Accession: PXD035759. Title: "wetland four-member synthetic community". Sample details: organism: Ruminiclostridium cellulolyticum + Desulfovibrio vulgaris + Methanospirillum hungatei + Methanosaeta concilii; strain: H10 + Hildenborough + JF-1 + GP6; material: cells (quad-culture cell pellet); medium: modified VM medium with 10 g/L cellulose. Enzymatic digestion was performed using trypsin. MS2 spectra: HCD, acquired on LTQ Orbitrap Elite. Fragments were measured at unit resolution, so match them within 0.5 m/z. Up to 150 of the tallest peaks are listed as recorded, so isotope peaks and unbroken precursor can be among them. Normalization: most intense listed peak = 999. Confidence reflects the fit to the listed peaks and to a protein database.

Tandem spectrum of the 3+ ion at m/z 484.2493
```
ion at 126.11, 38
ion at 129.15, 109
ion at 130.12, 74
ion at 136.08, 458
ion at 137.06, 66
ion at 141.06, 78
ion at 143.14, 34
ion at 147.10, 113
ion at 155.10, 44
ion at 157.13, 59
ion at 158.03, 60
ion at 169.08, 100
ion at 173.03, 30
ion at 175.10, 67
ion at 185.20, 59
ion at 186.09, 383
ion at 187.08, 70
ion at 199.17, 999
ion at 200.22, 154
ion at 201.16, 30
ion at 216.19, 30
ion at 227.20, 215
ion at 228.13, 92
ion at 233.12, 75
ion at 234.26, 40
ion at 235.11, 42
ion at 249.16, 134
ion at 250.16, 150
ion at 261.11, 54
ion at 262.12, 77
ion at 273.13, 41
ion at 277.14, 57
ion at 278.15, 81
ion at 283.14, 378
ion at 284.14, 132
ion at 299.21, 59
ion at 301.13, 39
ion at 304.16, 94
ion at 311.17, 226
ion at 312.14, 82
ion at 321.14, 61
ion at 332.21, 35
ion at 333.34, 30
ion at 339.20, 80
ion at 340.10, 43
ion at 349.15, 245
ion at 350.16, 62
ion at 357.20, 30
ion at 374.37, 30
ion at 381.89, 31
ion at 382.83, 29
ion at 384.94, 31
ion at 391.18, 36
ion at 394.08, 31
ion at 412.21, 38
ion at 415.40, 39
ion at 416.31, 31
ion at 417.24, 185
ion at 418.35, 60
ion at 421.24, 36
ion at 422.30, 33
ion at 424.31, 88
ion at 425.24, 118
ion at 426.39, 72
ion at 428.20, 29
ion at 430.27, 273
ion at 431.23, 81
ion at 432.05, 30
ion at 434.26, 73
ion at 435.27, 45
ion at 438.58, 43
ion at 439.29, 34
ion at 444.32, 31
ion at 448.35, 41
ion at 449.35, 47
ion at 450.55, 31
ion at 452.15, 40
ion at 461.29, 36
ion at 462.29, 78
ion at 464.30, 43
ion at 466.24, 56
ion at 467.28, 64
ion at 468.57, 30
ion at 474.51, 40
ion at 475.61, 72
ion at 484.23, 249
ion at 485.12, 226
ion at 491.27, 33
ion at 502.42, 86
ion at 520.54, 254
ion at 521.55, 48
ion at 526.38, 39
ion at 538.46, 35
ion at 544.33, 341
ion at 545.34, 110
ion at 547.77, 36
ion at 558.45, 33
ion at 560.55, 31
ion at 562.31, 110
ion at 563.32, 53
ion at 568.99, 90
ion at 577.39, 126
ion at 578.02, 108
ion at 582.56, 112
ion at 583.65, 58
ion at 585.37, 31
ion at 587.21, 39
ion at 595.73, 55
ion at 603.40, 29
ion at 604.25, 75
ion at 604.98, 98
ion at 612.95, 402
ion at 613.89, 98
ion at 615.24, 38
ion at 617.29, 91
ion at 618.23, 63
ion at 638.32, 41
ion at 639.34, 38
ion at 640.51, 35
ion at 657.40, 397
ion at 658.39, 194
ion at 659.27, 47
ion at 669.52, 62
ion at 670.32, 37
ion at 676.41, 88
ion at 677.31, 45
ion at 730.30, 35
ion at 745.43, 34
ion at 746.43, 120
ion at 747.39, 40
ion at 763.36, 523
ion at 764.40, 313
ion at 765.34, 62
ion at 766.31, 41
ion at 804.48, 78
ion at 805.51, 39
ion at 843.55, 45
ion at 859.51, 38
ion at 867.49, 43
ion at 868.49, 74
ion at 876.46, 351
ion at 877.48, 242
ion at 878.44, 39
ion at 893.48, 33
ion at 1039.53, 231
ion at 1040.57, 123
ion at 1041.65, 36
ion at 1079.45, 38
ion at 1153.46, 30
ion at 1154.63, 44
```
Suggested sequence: LIANYISNHYDK (99%)
Modified residues: none | Chemical formula: C66H99N17O20 | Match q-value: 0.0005 | Protein match: Transcriptional regulator, RpiR family (Ccel_1734, B8I2U2) | Precursor neutral mass: 1449.726 Da | Order not fixed by the main ion series: none
Matched peaks:
mz,ion
147.10,y1
262.12,y2
425.24,y3
562.31,y4
676.41,y5
763.36,y6
876.46,y7
1039.53,y8
520.54,y8²⁺
1153.46,y9
577.39,y9²⁺
612.95,y10²⁺
227.20,b2
412.21,b4
129.15,y1-H2O
544.33,y4-H2O
199.17,a2
136.08,immonium Y
545.34,y4-H2O 13C
563.32,y4 13C
677.31,y5 13C
764.40,y6 13C
877.48,y7 13C
1040.57,y8 13C